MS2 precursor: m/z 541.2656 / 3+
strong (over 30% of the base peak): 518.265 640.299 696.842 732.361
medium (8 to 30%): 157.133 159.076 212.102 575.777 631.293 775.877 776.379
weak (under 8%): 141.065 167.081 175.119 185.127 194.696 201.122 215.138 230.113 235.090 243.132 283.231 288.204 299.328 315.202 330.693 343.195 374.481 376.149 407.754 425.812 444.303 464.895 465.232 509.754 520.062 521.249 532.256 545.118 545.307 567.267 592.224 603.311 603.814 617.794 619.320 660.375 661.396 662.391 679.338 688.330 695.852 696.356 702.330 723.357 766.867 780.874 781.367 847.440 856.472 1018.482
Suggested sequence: ASAIEDPYDTDRIR
Estimated confidence: near certain, 99%
Runners-up: none found
Chemical formula: C68H108N20O26
Precursor mass error: +0.4 ppm
Taxon: Ferrimicrobium acidiphilum
Observed mass: 1620.775 Da
Peak labels: 175.12 is y1, 288.20 is y2, 444.30 is y3, 660.38 is y5, 330.69 is y5 2+, 518.27 is y8 2+, 575.78 is y9 2+, 640.30 is y10 2+, 696.84 is y11 2+, 464.90 is y11 3+, 732.36 is y12 2+, 775.88 is y13 2+, 159.08 is b2, 230.11 is b3, 343.20 is b4, 509.75 is y8-NH3 2+, 567.27 is y9-NH3 2+, 631.29 is y10-H2O 2+, 688.33 is y11-NH3 2+, 723.36 is y12-H2O 2+, 766.87 is y13-H2O 2+, 141.07 is b2-H2O, 212.10 is b3-H2O, 315.20 is a4, 157.13 is internal AI-CO, 185.13 is internal AI, 215.14 is internal IE-CO, 243.13 is internal IE, 376.15 is internal DPY, 592.22 is internal PYDTD, 465.23 is y11 3+ isotope, 776.38 is y13 2+ isotope

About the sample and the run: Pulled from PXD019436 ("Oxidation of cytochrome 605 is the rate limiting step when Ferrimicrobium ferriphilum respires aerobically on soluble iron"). Biological source: Ferrimicrobium acidiphilum DSM 19497. Sample details: strain: DSM 19497; material: cells. The proteins underwent trypsin digestion. Fragmentation was carried out by HCD, with Orbitrap Fusion as the instrument.